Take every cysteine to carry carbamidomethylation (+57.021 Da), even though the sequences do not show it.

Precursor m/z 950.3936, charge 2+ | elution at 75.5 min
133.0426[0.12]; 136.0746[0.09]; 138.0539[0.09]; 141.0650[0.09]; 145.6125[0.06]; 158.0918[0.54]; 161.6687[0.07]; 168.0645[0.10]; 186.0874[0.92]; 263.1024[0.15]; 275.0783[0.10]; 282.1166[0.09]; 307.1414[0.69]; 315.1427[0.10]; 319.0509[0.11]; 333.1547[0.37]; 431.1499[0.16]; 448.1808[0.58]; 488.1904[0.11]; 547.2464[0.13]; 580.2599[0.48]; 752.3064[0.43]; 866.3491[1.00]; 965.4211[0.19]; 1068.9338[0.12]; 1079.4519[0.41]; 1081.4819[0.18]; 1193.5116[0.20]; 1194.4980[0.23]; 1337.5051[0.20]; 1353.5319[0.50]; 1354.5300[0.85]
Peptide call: NAFDVCNNVNGDCICK
Confidence in the match: high
Other possibilities: none in contention
Modifications: only the fixed ones
Monoisotopic mass: 1898.7710 Da
Mass error: +0.9 ppm
Share of listed intensity explained: 76%
Cleavages seen: 11 of 15
From protein: MEGF10_11 (MEDL_30086, A0A8S3SE38)
Species: Mytilus edulis
Annotation: Imm-C(cam) (133.04) | a_2 (158.09) | b_2 (186.09) | FD internal (263.10) | CN internal (275.08) | y_2 (307.14) | b_3-H2O (315.14) | b_3 (333.15) | b_4-NH3 (431.15) | b_4 (448.18) | VCNN internal (488.19) | b_5 (547.25) | y_4 (580.26) | y_6 (752.31) | y_7 (866.35) | y_8 (965.42) | y_9 (1079.45) | y_10 (1193.51) | y_11 (1353.53)

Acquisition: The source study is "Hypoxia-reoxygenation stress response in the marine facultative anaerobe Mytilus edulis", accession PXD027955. The specimen is from Mytilus edulis. Conditions of this sample: material: digestive gland mitochondria; extract: phosphoprotein enrichment; treatment: hypoxia-reoxygenation (10 min anoxia, 15 min reoxygenation). Cleavage enzyme: trypsin. Spectra were acquired on Q Exactive.